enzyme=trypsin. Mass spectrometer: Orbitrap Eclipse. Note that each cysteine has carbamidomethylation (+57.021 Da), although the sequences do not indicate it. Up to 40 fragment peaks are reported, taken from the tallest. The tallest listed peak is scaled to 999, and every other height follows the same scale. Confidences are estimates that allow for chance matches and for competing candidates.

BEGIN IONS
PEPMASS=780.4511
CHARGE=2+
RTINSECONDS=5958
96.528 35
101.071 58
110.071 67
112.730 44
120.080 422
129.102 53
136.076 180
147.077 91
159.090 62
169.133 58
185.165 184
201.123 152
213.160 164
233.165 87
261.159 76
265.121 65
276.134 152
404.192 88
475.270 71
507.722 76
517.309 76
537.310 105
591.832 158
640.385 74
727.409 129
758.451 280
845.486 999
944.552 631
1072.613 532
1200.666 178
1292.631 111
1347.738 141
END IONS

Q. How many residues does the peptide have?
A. 15 residues.

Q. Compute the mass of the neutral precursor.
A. Result 1558.888 Da; calc: (m/z − 1.00728) × 2.

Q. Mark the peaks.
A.
- y5, 517.309
- y8 +GAL, 758.451
- y9 +S, 845.486
- y10 +V, 944.552
- y11 +Q, 1072.613
- y12 +Q, 1200.666
- y13 +F, 1347.738
- b2 +VL, 213.160
- y12-H2O++, 591.832
- a2, 185.165
- int(SL), 201.123
- int(LF-CO), 233.165
- int(LF), 261.159
- int(FQ), 276.134
- int(FQQ), 404.192
- Q immonium, 101.071
- F immonium, 120.080

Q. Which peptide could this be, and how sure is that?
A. VLFQQVSGALASLAR
Assignment confidence: near certain, 99%

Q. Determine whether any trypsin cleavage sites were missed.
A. Missed cleavages: none.

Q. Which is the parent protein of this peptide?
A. HECT-type E3 ubiquitin transferase (TGME49_295710, S8GV37), residues 4278 to 4292.

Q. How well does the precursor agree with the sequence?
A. We calculate m/z 780.4488, so the error is +2.9 ppm.